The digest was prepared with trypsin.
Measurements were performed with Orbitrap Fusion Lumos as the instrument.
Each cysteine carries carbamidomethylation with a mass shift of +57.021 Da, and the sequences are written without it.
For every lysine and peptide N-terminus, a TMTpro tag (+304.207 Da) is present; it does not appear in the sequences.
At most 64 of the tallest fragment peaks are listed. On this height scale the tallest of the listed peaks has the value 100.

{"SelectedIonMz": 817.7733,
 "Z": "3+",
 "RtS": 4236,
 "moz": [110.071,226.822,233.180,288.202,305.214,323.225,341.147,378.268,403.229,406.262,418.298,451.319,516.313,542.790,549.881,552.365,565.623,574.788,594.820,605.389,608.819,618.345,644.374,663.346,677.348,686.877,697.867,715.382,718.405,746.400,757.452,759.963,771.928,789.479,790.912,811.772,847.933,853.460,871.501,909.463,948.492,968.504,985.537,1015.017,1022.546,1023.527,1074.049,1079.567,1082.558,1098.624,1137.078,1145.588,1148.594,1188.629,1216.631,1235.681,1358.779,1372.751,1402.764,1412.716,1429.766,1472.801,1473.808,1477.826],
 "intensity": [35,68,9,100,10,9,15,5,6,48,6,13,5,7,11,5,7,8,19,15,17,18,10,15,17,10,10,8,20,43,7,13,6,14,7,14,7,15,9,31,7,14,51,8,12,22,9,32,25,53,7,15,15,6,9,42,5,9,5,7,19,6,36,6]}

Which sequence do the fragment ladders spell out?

The precursor's neutral mass is 2450.298 Da, given m/z 817.7733 and charge 3+.

Reading the y ions from the C-terminus, with water plus a proton (19.018) as the start:
y2 288.202: +269.184 = a gap that could be L/I + R
y3 403.229: +115.027 = D
y4 516.313: +113.084 = L/I
y5 644.374: +128.061 = Q
y6 757.452: +113.078 = L/I
y7 871.501: +114.049 = N
y8 985.537: +114.036 = N
y9 1098.624: +113.087 = L/I
y10 1235.681: +137.057 = H
y11 1372.751: +137.070 = H
y12 1429.766: +57.015 = G
Whole peptide (MH+) minus the last y ion: 1021.54 = a stretch of undetermined residues

The b ions, taken from the N-terminus, build up from a proton (1.007):
b1 406.262: +405.255 = T with the terminal +304.21
b 746.400: +340.138 = a stretch of undetermined residues
b 909.463: +163.063 = Y
b 1022.546: +113.083 = L/I
b 1079.567: +57.021 = G
b 1216.631: +137.064 = H

Combined: T[340.138]YLGHHLNNLQLD[269.184]. These steps give only the mass of each gap. L is written for L/I.

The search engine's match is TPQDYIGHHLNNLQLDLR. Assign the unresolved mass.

340.138: PQD, 340.138 by calculation
269.184: LR, 269.185 by calculation
The peptide's calculated mass is 2450.299 Da.

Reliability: firm
Fragment matches: 110.071 Imm-H, 288.202 y2, 305.214 intact tag, 341.147 internal-PQD, 378.268 a1, 403.229 y3, 406.262 b1, 516.313 y4, 608.819 b8++, 618.345 y10++, 644.374 y5, 677.348 b9++, 686.877 y11++, 715.382 y12++, 718.405 a4, 746.400 b4, 757.452 y6, 771.928 y13++, 790.912 b11++, 811.772 prec-H2O+++, 847.933 b12++, 853.460 y14++, 871.501 y7, 909.463 b5, 968.504 b14++, 985.537 y8, 1015.017 y17-NH3++, 1022.546 b6, 1023.527 y17++, 1074.049 b16-NH3++, 1079.567 b7, 1082.558 b16++, 1098.624 y9, 1188.629 a8, 1216.631 b8, 1235.681 y10, 1372.751 y11, 1429.766 y12